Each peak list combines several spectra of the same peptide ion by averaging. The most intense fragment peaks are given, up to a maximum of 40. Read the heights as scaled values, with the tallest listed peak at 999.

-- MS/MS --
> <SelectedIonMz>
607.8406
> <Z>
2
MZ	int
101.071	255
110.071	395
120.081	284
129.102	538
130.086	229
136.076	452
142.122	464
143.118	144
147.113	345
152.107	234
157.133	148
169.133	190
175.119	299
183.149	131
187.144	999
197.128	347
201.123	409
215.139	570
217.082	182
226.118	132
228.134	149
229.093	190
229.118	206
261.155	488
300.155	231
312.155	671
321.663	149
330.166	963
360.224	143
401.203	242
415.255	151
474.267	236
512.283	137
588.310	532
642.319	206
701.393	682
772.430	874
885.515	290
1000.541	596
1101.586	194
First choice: LTDLAINNVNK (99%)
Modifications: none
Calculated monoisotopic mass: 1213.6667 Da
Explained intensity: 73%
Source protein: Protein YciF (yciF, P21362)
Position in protein: 150-160
Organism: Escherichia coli
Order not fixed by the main ion series: none
Fragment assignments:
- y1, 147.113
- y2, 261.155
- y3, 360.224
- y4, 474.267
- y5, 588.310
- y6, 701.393
- y7, 772.430
- y8, 885.515
- y9, 1000.541
- y10, 1101.586
- b2, 215.139
- b3, 330.166
- y1-H2O, 129.102
- y1-NH3, 130.086
- b2-H2O, 197.128
- b3-H2O, 312.155
- a2, 187.144
- internal-DL-CO, 201.123
- internal-TD, 217.082
- internal-IN, 228.134
- internal-NN, 229.093
- internal-DL, 229.118
- internal-DLA, 300.155
- internal-TDLA, 401.203

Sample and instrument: Organism of origin: Escherichia coli. Fragmentation was done with HCD.